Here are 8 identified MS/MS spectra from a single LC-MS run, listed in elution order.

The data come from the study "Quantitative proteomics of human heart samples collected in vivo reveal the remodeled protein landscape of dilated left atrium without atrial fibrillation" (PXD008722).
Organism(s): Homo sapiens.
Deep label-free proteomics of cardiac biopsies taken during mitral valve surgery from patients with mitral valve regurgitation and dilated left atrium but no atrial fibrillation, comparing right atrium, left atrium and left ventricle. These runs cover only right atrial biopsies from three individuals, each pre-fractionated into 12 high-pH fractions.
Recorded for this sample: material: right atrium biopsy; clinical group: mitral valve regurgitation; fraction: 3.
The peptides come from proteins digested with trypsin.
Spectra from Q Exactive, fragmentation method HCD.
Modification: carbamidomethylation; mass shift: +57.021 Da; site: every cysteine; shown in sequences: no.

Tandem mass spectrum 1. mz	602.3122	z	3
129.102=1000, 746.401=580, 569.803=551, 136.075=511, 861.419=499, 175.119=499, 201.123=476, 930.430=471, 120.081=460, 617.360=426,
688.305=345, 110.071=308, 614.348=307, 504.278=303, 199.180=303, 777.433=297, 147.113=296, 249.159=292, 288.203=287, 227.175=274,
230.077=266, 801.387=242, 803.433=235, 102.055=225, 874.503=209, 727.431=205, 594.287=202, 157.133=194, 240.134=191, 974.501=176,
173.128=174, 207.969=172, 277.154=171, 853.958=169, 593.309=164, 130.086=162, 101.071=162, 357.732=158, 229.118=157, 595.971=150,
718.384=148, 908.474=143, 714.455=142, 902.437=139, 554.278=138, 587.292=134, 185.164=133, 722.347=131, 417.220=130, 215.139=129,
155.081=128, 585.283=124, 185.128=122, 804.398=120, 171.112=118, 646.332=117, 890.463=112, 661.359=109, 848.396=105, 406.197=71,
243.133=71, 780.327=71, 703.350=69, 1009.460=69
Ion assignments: {"175.12": "y1 +R", "288.20": "y2 +L", "504.28": "y4 +SE", "617.36": "y5 +I", "746.40": "y6 +E", "874.50": "y7 +K", "688.31": "b5", "801.39": "b6 +L", "930.43": "b7 +E", "594.29": "b9(2+) +KE", "585.28": "b9-18(2+)", "902.44": "a7", "595.97": "p-18(3+)", "102.06": "imm(E)"}
Likeliest peptide: IRCEELEKEISELR selected as M+1
Conf.: confident, 99%
Modified residues: only the fixed ones | Calculated mass: 1802.9196 Da | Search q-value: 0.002 | Order taken from the database: I1-E5, S11-E12

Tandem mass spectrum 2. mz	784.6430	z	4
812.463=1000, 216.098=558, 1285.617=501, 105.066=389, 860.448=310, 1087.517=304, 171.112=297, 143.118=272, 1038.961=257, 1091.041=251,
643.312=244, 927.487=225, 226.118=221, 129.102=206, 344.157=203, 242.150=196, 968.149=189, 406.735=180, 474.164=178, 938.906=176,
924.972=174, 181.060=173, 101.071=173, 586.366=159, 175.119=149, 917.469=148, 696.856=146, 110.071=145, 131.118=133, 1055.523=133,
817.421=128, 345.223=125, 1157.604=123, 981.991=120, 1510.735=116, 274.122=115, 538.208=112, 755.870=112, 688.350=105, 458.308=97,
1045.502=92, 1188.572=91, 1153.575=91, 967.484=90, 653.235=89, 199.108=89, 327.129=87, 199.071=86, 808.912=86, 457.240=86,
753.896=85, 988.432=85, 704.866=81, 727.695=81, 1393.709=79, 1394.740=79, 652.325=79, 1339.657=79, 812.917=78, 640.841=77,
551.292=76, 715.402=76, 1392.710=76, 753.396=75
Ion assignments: {"175.12": "y1 +R", "345.22": "y3 +GL", "458.31": "y4 +L", "586.37": "y5 +Q", "715.40": "y6 +E", "812.46": "y7 +P", "406.74": "y7(2+)", "927.49": "y8 +D", "1087.52": "y9 +C", "1188.57": "y10 +T", "216.10": "b2 +SQ", "344.16": "b3 +Q", "457.24": "b4 +L", "1285.62": "b11", "643.31": "b11(2+)", "1510.74": "b13 +QP", "755.87": "b13(2+)", "924.97": "b16(2+) +LPQ", "199.07": "b2-17", "327.13": "b3-17", "143.12": "int(LG-28)", "171.11": "int(LG)", "199.11": "int(PT)", "226.12": "int(QP)", "242.15": "int(QL)", "474.16": "int(PTCD)", "101.07": "imm(Q)", "110.07": "imm(H)"}
Likeliest peptide: SQQLASDVHYRQPLPQPTCDPEQLGLR selected as M+2
Conf.: fairly confident, 90%
Competing matches: SQQLASDVHYRQ[+0.9840]PLPQPTCDPEQLGLR selected as M+1, doubtful, 10%
A deamidated peptide is hard to tell from a heavier isotope of the unmodified one.
Modified residues: only the fixed ones | Calculated mass: 3132.5411 Da | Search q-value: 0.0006 | Order taken from the database: S1-Q2, A5-R11, Q12-P13, L14-Q16, G25-L26

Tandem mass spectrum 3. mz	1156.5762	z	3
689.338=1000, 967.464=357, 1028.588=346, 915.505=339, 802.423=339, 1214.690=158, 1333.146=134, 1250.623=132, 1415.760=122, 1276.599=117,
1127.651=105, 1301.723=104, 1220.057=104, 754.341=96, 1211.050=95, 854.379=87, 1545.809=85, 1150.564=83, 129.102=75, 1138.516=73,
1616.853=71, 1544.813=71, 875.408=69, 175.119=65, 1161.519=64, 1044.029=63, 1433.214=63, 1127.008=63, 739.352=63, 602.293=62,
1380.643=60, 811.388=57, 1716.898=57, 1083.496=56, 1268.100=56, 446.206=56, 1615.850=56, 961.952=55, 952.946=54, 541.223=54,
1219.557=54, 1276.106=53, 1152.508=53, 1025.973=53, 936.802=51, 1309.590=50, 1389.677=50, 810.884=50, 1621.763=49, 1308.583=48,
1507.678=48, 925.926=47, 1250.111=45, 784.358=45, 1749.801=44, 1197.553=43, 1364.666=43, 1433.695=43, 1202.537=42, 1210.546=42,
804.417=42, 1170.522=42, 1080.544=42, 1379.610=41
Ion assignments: {"175.12": "y1 +R", "689.34": "y5", "802.42": "y6 +I", "915.51": "y7 +I", "1028.59": "y8 +I", "1127.65": "y9 +V", "1214.69": "y10 +S", "1301.72": "y11 +S", "1415.76": "y12 +N", "1544.81": "y13 +E", "1615.85": "y14 +A", "1716.90": "y15 +T", "1044.03": "y18(2+) +QLE", "1250.11": "y22(2+)", "446.21": "b4", "602.29": "b6 +GV", "739.35": "b7 +H", "854.38": "b8 +D", "967.46": "b9 +I", "1308.58": "b12 +PED", "1379.61": "b13 +A", "1507.68": "b14 +Q", "754.34": "b14(2+)", "810.88": "b15(2+) +L", "1749.80": "b16 +E", "875.41": "b16(2+)", "925.93": "b17(2+) +T", "1025.97": "b19(2+) +AE", "1219.56": "b23(2+)", "1276.11": "b24(2+) +I", "952.95": "b18-17(2+)", "1161.52": "b22-17(2+)", "1210.55": "b23-18(2+)", "1211.05": "b23-17(2+)", "541.22": "int(PEDAQ)", "811.39": "b15(2+)+i", "1220.06": "b23(2+)+i", "1250.62": "y22(2+)+i", "1276.60": "b24(2+)+i", "1309.59": "b12+i", "1545.81": "y13+i", "1616.85": "y14+i"}
Likeliest peptide: AMKDGVHDIPEDAQLETAENSSVIIIPECKR selected as M+2
Conf.: confident, 99%
Modified residues: only the fixed ones | Calculated mass: 3464.6916 Da | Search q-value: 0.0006 | Order taken from the database: A1-D4, G5-V6, P10-D12, P27-K30

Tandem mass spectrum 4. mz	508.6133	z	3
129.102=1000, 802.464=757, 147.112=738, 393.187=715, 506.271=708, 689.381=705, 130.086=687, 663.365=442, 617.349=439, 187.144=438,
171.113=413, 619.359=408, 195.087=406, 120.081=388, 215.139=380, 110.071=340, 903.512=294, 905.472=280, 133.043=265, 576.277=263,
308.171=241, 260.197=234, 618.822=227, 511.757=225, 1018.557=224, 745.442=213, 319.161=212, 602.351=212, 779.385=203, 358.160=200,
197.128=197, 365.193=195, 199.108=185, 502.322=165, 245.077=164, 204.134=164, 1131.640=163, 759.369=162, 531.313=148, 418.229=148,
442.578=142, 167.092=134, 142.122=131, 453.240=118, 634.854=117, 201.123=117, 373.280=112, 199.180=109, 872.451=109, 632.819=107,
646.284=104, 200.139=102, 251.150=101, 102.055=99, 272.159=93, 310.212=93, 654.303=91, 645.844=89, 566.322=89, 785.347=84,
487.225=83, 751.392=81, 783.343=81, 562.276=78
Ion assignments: {"147.11": "y1 +K", "260.20": "y2 +L", "373.28": "y3 +L", "187.14": "y3(2+)", "502.32": "y4 +E", "617.35": "y5 +D", "745.44": "y6 +K", "905.47": "y7 +C", "453.24": "y7(2+)", "1018.56": "y8 +L", "1131.64": "y9 +L", "566.32": "y9(2+)", "634.85": "y10(2+) +H", "663.37": "y11(2+) +G", "442.58": "y11(3+)", "199.11": "b2 +[+27.9949]-GI", "393.19": "b4 +GH", "506.27": "b5 +L", "619.36": "b6 +L", "779.39": "b7 +C", "511.76": "b9(2+) +KD", "576.28": "b10(2+) +E", "632.82": "b11(2+) +L", "129.10": "y1-18", "130.09": "y1-17", "171.11": "a2", "365.19": "a4", "751.39": "a7", "167.09": "int(GH-28)", "195.09": "int(GH)", "245.08": "int(DE)", "251.15": "int(HL)", "308.17": "int(IGH)", "358.16": "int(DEL)", "102.06": "imm(E)", "110.07": "imm(H)", "133.04": "imm(C(cam))"}
Likeliest peptide: [+27.9949]-GIGHLLCKDELLK
Conf.: fairly confident, 85%
Modified residues: formylation on the N-terminus | Calculated mass: 1522.8177 Da | Mass error: +0.2 ppm | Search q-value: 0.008 | Order taken from the database: G1-I2

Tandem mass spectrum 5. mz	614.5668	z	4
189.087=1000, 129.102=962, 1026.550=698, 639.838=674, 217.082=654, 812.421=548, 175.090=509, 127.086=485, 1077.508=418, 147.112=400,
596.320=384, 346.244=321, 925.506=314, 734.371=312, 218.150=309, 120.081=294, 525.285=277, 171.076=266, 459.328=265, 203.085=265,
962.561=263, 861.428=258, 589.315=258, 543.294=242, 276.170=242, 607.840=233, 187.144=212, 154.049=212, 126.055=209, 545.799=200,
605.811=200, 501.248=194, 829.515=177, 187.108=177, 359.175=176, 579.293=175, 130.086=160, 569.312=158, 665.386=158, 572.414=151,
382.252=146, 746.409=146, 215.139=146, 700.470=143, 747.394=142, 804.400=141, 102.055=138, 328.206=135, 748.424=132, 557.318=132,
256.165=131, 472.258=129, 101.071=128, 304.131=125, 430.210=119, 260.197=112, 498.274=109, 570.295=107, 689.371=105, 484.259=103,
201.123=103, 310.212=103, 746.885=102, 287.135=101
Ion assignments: {"147.11": "y1 +K", "218.15": "y2 +A", "346.24": "y3 +K", "459.33": "y4 +I", "572.41": "y5 +I", "700.47": "y6 +Q", "829.52": "y7 +E", "545.80": "y9(2+) +NM[+15.9949]", "589.32": "y10(2+) +S", "639.84": "y11(2+) +T", "689.37": "y12(2+) +V", "746.89": "y13(2+) +D", "804.40": "y14(2+) +D", "217.08": "b2 +SE", "734.37": "b6", "1077.51": "b9 +LDD", "129.10": "y1-18", "130.09": "y1-17", "201.12": "y2-17", "557.32": "y10-64(2+)", "607.84": "y11-64(2+)", "359.18": "b6-17(2+)", "189.09": "a2", "101.07": "imm(Q)", "102.06": "imm(E)", "120.08": "imm(F)"}
Likeliest peptide: SEFKLELDDVTSNM[+15.9949]EQIIKAK selected as M+1
Conf.: confident, 99%
Modified residues: oxidation on M14 | Calculated mass: 2453.2360 Da | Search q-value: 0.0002 | Order taken from the database: S1-E2, F3-E6, N13-M14

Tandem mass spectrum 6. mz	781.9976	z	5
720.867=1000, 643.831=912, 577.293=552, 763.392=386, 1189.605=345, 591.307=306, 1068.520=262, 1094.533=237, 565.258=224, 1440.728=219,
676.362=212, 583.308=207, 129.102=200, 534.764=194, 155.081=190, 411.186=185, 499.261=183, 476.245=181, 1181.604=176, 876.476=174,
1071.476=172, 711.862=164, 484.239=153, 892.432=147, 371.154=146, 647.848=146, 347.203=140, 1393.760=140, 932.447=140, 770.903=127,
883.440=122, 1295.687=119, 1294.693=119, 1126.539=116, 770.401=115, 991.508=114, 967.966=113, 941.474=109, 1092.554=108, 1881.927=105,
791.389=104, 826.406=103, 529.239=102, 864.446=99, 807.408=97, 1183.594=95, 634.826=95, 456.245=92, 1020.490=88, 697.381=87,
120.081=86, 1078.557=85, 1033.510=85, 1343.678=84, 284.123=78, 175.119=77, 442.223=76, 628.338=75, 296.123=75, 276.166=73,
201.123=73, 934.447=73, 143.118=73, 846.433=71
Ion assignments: {"175.12": "y1 +R", "276.17": "y2 +T", "347.20": "y3 +A", "476.25": "y4 +E", "577.29": "y5 +T", "676.36": "y6 +V", "763.39": "y7 +S", "876.48": "y8 +L", "991.51": "y9 +D", "1092.55": "y10 +T", "1189.61": "y11 +P", "643.83": "y12(2+) +P", "1343.68": "y13 +G", "1440.73": "y14 +P", "720.87": "y14(2+)", "770.40": "y15(2+) +V", "499.26": "b5", "883.44": "b8 +PWT", "442.22": "b8(2+)", "1068.52": "b10 +GQ", "534.76": "b10(2+)", "1181.60": "b11 +I", "591.31": "b11(2+)", "1294.69": "b12 +I", "647.85": "b12(2+)", "1393.76": "b13 +V", "697.38": "b13(2+)", "1881.93": "b17", "941.47": "b17(2+)", "1033.51": "b19(2+) +PS", "1126.54": "b21(2+) +EG", "634.83": "y12-18(2+)", "711.86": "y14-18(2+)", "155.08": "int(PG)", "201.12": "int(VT)", "371.15": "int(PSEG)", "411.19": "int(PPTD)", "484.24": "int(PSEGI)", "565.26": "int(PGPPTD)", "583.31": "int(PSEGIV)", "770.90": "y15(2+)+i", "1295.69": "b12+i"}
Likeliest peptide: SRPSAPWTGQIIVTEEEPSEGIVPGPPTDLSVTEATR selected as M+2
Conf.: confident, 99%
Modified residues: none | Calculated mass: 3902.9538 Da | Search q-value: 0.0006 | Order taken from the database: S1-A5, P6-T8, G9-Q10, T14-E17, P18-S19, E20-G21

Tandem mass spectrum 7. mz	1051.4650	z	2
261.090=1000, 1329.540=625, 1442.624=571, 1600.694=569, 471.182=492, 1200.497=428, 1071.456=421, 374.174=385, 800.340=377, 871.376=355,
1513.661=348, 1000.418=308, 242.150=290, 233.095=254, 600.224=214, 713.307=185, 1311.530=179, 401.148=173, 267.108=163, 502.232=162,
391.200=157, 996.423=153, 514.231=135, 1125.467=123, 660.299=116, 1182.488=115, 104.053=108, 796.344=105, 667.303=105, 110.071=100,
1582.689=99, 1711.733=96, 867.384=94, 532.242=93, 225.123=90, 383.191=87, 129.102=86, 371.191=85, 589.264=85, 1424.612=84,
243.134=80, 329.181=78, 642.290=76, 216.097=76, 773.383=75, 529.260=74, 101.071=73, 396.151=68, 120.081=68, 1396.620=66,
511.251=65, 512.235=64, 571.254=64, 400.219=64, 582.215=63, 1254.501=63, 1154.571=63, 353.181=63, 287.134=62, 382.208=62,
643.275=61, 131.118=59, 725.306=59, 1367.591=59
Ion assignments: {"471.18": "y4", "600.22": "y5 +E", "713.31": "y6 +L", "800.34": "y7 +S", "871.38": "y8 +A", "1000.42": "y9 +E", "1071.46": "y10 +A", "1200.50": "y11 +E", "1329.54": "y12 +E", "1442.62": "y13 +L", "1513.66": "y14 +A", "1600.69": "y15 +S", "261.09": "b2 +ME", "374.17": "b3 +L", "502.23": "b4 +Q", "589.26": "b5 +S", "660.30": "b6 +A", "773.38": "b7 +L", "582.22": "y5-18", "1182.49": "y11-18", "1311.53": "y12-18", "1424.61": "y13-18", "1582.69": "y15-18", "1711.73": "y16-17", "571.25": "b5-18", "642.29": "b6-18", "643.28": "b6-17", "233.10": "a2", "216.10": "int(QS)", "225.12": "int(EL-18)", "242.15": "int(LQ)", "243.13": "int(EL)", "267.11": "int(EH)", "287.13": "int(QSA)", "329.18": "int(LQS)", "353.18": "int(ELQ-18)", "371.19": "int(ELQ)", "396.15": "int(EHE)", "400.22": "int(LQSA)", "101.07": "imm(Q)", "104.05": "imm(M)", "110.07": "imm(H)"}
Likeliest peptide: MELQSALEEAEASLEHEEG
Conf.: confident, 99%
Modified residues: none | Calculated mass: 2100.9157 Da | Mass error: -0.1 ppm | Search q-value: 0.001 | Order taken from the database: M1-E2, H16-G19

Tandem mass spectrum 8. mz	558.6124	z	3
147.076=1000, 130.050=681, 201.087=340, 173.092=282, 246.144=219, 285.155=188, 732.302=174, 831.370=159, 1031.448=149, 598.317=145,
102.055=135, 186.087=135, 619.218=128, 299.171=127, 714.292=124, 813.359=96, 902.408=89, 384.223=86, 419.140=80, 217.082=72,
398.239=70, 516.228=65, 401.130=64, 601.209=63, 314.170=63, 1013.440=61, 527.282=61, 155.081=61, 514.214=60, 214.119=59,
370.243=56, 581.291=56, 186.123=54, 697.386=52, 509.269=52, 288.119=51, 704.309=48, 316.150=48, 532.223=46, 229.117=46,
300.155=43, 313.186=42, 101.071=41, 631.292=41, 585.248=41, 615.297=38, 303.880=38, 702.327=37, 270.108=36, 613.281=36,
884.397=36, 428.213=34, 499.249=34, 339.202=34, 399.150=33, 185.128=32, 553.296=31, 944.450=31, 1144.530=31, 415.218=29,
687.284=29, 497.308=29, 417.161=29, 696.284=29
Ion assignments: {"147.08": "y1 +Q", "246.14": "y2 +V", "201.09": "b2 +AE", "288.12": "b3 +S", "417.16": "b4 +E", "619.22": "b6 +SD", "732.30": "b7 +L", "831.37": "b8 +V", "902.41": "b9 +A", "1031.45": "b10 +E", "1144.53": "b11 +I", "130.05": "y1-17", "229.12": "y2-17", "270.11": "b3-18", "399.15": "b4-18", "601.21": "b6-18", "714.29": "b7-18", "813.36": "b8-18", "884.40": "b9-18", "1013.44": "b10-18", "173.09": "a2", "704.31": "a7", "185.13": "int(IA)", "186.09": "int(AN)", "186.12": "int(NV-28)", "214.12": "int(NV)", "217.08": "int(ES)", "285.16": "int(ANV)", "299.17": "int(IAN)", "300.16": "int(VAE)", "313.19": "int(NVV)", "314.17": "int(AEI)", "316.15": "int(SDL)", "384.22": "int(ANVV)", "398.24": "int(IANV)", "415.22": "int(SDLV)", "419.14": "int(SESD)", "428.21": "int(EIAN)", "101.07": "imm(Q)", "102.06": "imm(E)"}
Likeliest peptide: AESESDLVAEIANVVQ
Conf.: confident, 99%
Modified residues: none | Calculated mass: 1672.8156 Da | Mass error: -0.1 ppm | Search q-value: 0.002 | Order taken from the database: A1-E2, S5-D6, A12-V14